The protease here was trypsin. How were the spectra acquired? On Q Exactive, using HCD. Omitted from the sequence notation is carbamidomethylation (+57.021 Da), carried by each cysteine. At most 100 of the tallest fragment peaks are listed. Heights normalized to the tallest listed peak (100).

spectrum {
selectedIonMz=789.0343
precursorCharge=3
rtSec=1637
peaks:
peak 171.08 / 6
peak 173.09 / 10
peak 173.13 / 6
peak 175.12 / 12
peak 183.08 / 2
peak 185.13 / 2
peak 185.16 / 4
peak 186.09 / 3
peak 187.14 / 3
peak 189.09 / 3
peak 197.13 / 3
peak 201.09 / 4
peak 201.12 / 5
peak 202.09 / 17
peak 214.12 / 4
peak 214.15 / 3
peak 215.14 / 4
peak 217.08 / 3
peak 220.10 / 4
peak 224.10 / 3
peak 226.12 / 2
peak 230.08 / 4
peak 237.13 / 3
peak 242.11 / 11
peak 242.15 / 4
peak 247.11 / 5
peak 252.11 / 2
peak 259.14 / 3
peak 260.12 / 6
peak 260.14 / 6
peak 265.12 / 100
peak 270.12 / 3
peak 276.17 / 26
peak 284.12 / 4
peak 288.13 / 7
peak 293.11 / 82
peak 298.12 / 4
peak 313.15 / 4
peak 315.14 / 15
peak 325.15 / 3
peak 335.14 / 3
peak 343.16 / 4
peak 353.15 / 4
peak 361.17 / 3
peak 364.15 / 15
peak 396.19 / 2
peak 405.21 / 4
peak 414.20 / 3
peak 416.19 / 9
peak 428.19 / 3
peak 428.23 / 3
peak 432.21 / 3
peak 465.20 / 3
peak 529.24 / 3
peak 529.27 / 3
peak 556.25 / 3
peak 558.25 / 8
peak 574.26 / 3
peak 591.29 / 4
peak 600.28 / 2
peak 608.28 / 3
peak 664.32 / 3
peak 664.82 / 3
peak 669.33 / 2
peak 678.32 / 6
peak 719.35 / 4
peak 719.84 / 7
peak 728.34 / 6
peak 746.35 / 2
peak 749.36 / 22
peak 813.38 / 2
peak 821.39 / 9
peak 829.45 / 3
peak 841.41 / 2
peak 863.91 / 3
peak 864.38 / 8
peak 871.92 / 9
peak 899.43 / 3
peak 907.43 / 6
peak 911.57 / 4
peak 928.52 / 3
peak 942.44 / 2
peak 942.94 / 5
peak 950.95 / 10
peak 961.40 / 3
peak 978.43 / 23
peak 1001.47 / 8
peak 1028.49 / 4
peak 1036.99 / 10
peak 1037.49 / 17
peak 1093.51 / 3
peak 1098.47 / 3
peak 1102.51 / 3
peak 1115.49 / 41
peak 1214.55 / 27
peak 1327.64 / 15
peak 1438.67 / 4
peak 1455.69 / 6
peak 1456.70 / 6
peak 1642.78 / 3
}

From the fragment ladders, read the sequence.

Precursor record: m/z 789.0343 | charge 3+ | neutral mass 2364.081 Da.

Starting from water plus a proton (19.018), the y series reads from the C-terminus:
y1 175.12: +156.10 = R
y2 276.17: +101.05 = T
y3 405.21: +129.04 = E
y4 591.29: +186.08 = W
y5 678.32: +87.03 = S
y6 749.36: +71.04 = A
y7 864.38: +115.02 = D
y8 978.43: +114.05 = N
y9 1115.49: +137.06 = H
y10 1214.55: +99.06 = V
y11 1327.64: +113.09 = L/I
y12 1455.69: +128.05 = Q
Beyond the last y ion, up to the whole peptide (MH+): 909.40 = a gap of unknown composition

The b series is read from the N-terminus and starts from a proton (1.007):
b2 293.11: +292.10 = a mass that would fit E + Y
b3 364.15: +71.04 = A
b4 465.20: +101.05 = T

Joining the ladders at b 465.20 and y 1455.69: 445.21 = a gap of unknown composition

Reading, N- to C-terminus: <292.10>AT<445.21>QLVHNDASWETR (unresolved stretches are given as masses). I and L are not distinguished.

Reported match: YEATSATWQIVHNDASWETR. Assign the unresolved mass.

YE accounts for the 292.10 gap (calc. 292.106).
SATW accounts for the 445.21 gap (calc. 445.196).
The peptide's calculated mass is 2364.077 Da.

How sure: 0.99
Peak identities:
mz,ion
175.12,y1
276.17,y2
405.21,y3
591.29,y4
678.32,y5
749.36,y6
864.38,y7
978.43,y8
1115.49,y9
558.25,y9++
1214.55,y10
1327.64,y11
664.32,y11++
1455.69,y12
821.39,y13++
871.92,y14++
907.43,y15++
950.95,y16++
1001.47,y17++
1036.99,y18++
293.11,b2
364.15,b3
465.20,b4
259.14,y2-NH3
574.26,y4-NH3
961.40,y8-NH3
1098.47,y9-NH3
1438.67,y12-NH3
719.35,y12-H2O++
719.84,y12-NH3++
942.44,y16-NH3++
1028.49,y18-NH3++
265.12,a2
171.08,int TS-H2O
173.09,int AT
183.08,int EA-H2O
189.09,int TS
201.09,int EA
214.15,int QI-CO
230.08,int ND
237.13,int VH
242.11,int ATS-H2O
242.15,int QI
252.11,int HN
260.12,int ATS
260.14,int TW-CO
270.12,int TW-H2O
288.13,int TW
315.14,int WQ
361.17,int TSAT
416.19,int TWQ
428.23,int WQI
529.27,int TWQI
664.82,y11++ isotope
942.94,y16-NH3++ isotope
1037.49,y18++ isotope
1456.70,y12 isotope